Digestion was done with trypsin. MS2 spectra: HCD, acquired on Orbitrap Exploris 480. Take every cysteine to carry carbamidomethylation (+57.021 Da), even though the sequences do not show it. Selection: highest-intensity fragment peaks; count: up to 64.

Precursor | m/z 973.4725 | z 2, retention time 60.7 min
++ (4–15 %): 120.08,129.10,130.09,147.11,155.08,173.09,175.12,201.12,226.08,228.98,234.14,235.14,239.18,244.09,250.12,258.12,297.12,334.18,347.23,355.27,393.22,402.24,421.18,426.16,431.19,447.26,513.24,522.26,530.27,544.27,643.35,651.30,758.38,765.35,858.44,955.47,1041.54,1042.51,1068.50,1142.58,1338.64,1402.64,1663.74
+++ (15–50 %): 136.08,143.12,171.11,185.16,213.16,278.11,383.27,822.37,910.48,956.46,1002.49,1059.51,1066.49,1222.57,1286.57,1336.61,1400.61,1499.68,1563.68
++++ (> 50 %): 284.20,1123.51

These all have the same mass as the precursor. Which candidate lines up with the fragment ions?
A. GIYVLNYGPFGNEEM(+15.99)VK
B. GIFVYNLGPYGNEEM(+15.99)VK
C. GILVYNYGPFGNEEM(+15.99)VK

GILVYNYGPFGNEEM(+15.99)VK, candidate C. Looking at matched b and y ions, we get 12 for A, 7 for B and 14 for C.

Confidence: 99%
Assignments: 284.20 is b3 | 1123.51 is y10 | 1059.51 is y10-CH4SO | 1066.49 is y9 | 171.11 is b2 | 136.08 is imm(Y) | 143.12 is a2 | 1286.57 is y11 | 1563.68 is y13 | 185.16 is LV-CO internal | 1002.49 is y9-CH4SO | 1499.68 is y13-CH4SO | 1400.61 is y12 | 1222.57 is y11-CH4SO | 383.27 is b4 | 822.37 is y7 | 278.11 is YN internal | 213.16 is LV internal | 1336.61 is y12-CH4SO | 147.11 is y1 | 129.10 is y1-H2O | 522.26 is y4 | 244.09 is NE internal | 355.27 is a4 | 120.08 is imm(F) | 643.35 is b6-NH3 | 250.12 is YN-CO internal | 130.09 is y1-NH3 | 393.22 is y3 | 765.35 is y6 | 651.30 is y5 | 155.08 is GP internal | 226.08 is NE-H2O internal